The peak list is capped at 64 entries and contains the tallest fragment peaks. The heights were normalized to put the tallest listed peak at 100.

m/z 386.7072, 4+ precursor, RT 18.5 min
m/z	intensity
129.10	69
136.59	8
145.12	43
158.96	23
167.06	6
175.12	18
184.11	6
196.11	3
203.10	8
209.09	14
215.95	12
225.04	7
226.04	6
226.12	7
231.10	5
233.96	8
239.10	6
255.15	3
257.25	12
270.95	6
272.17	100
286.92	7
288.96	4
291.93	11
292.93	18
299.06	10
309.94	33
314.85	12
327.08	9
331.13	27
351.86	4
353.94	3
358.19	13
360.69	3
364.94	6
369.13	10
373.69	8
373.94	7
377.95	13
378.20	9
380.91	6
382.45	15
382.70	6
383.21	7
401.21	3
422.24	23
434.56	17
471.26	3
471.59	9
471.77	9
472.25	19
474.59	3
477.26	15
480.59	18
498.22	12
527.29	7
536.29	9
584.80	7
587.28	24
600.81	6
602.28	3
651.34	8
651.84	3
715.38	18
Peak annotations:
y1: 175.12
y2: 272.17
y2^2: 136.59
y3: 401.21
y4: 472.25
y5: 587.28
y6: 715.38
y6^2: 358.19
y7^2: 422.24
y8^2: 471.77
y8^3: 314.85
y9^2: 536.29
y10^2: 600.81
y11^2: 651.34
y11^3: 434.56
y12^3: 477.26
b5: 602.28
y2-NH3: 255.15
y3-H2O: 383.21
y9-H2O^2: 527.29
b2-NH3: 226.12
p-NH3^4: 382.45
int. TE-CO: 203.10
int. TE: 231.10
p-NH3^4 13C: 382.70
Likeliest peptide: NKTEEVKKDAEPR [confident]
Modified residues: none
Chemical formula: C64H110N20O24
Precursor mass error: -0.3 ppm
Bonds covered: 12 of 12
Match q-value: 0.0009
Observed mass: 1542.800 Da
Residues the ladder does not order: none

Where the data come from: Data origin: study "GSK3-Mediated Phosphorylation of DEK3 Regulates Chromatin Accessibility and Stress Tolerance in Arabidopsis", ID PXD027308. Derived from Arabidopsis thaliana. Recorded for this sample: material: seedling nuclei; time: 10 days old; genotype: DEK3 T313D-GFP (phospho-mimic); treatment: GFP immunoprecipitation; extract: anti-GFP pull-down of cross-linked nuclear extract. The enzyme used for digestion was trypsin. For these measurements the instrument was Q Exactive and fragmentation was done by HCD.